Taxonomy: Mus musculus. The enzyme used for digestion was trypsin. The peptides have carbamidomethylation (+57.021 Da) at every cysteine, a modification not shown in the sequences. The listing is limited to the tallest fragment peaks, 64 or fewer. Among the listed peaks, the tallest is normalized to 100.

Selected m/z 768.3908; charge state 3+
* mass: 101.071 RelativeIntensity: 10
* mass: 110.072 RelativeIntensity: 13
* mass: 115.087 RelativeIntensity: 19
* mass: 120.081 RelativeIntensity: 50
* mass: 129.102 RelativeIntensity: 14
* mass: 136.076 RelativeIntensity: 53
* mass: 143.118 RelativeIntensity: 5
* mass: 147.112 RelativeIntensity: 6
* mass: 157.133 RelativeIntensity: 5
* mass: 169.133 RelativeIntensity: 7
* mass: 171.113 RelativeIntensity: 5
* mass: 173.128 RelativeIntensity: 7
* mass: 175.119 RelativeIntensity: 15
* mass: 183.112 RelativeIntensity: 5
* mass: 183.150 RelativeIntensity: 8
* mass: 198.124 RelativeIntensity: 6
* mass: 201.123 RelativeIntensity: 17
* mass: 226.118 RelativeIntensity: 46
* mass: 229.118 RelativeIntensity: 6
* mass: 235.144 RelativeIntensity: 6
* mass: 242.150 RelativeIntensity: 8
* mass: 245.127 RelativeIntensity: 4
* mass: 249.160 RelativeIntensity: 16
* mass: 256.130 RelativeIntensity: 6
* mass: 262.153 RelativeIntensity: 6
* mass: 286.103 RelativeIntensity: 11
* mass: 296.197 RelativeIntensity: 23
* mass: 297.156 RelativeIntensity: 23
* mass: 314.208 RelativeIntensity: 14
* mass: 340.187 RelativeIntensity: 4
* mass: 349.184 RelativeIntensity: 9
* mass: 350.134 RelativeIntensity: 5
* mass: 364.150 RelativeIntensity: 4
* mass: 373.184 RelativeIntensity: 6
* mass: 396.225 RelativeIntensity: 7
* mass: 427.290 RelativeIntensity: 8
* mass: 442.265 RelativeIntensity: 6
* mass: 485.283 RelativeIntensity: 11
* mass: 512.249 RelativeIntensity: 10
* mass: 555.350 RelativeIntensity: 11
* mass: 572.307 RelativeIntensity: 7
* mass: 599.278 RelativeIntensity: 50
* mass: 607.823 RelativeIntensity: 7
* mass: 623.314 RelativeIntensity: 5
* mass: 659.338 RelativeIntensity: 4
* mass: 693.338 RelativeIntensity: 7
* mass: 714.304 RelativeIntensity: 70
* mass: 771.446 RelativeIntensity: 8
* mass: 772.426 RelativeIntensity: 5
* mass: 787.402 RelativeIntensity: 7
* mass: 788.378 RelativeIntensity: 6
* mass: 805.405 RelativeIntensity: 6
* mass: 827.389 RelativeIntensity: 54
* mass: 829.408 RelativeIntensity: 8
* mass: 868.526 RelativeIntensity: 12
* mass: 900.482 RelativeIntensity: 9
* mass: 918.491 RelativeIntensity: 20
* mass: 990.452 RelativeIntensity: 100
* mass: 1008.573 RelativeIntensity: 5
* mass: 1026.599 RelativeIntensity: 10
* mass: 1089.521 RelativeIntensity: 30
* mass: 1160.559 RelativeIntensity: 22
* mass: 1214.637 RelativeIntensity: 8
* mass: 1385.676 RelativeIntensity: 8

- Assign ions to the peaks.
  101.071 (imm(Q)), 120.081 (imm(F)), 136.076 (imm(Y)), 143.118 (internal-AV-CO), 171.113 (internal-AV), 173.128 (a2), 175.119 (y1), 183.112 (b2-H2O), 198.124 (internal-PQ-CO), 201.123 (b2), 226.118 (internal-PQ), 229.118 (internal-ID), 242.150 (internal-LQ), 245.127 (y2-NH3), 262.153 (y2), 296.197 (b3-H2O), 297.156 (internal-PQA), 314.208 (b3), 349.184 (y3), 364.150 (internal-SEF), 396.225 (internal-PQAV), 427.290 (b4), 442.265 (internal-SLLQ), 512.249 (y4), 555.350 (b5), 599.278 (y5), 693.338 (y12²⁺), 714.304 (y6), 827.389 (y7), 900.482 (b8-H2O), 918.491 (b8), 990.452 (y8), 1089.521 (y9), 1160.559 (y10), 1214.637 (b11), 1385.676 (y12)

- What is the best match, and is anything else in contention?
  #1 ISLLQSEFPQAVYIDSYSSR - almost certain, 99%

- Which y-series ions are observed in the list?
  y1, y2, y3, y4, y5, y6, y7, y8, y9, y10 and y12.

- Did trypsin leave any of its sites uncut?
  No, none.